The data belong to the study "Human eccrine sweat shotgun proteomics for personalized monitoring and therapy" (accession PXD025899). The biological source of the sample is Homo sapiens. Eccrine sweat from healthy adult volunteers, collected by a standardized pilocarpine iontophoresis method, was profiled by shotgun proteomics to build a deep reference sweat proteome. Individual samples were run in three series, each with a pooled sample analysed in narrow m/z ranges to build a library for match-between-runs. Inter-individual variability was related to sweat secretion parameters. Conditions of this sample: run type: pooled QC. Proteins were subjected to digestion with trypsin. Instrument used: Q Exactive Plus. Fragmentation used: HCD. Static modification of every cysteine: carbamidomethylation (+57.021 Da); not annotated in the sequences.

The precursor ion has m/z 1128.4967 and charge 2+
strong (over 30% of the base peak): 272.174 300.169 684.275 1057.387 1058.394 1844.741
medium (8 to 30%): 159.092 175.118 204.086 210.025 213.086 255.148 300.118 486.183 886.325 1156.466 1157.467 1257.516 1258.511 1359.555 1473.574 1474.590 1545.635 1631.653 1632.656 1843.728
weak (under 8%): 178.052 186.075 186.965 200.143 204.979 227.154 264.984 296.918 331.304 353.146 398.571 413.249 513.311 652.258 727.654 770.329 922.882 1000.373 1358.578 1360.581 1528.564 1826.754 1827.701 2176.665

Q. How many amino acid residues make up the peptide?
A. A total of 20 residues.

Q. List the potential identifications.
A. WLIPDSADTTVGNSDCAYDR
Assignment confidence: very high
Next best: none

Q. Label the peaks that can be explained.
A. 300.169: b2, 272.174: a2, 1058.394: y9 iso1, 1057.387: y9, 684.275: y5, 1843.728: y17, 1157.467: y10 iso1, 300.118: internal PDS, 1156.466: y10, 486.183: internal PDSAD, 1474.590: y13 iso1, 213.086: internal PD, 1258.511: y11 iso1, 1632.656: y15 iso1, 1257.516: y11, 175.118: y1, 1631.653: y15, 159.092: immonium W, 886.325: y7, 1473.574: y13, 413.249: b3, 1000.373: y8

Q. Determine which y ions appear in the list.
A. y1, y5, y7, y8, y9, y10, y11, y13, y15 and y17.

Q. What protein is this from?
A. Deoxyribonuclease-1-like 2 (DNASE1L2, Q92874), residues 230 to 249.

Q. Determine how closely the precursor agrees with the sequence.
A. Error in ppm: -0.5 (calculated m/z 1128.4973).

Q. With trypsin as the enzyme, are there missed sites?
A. No.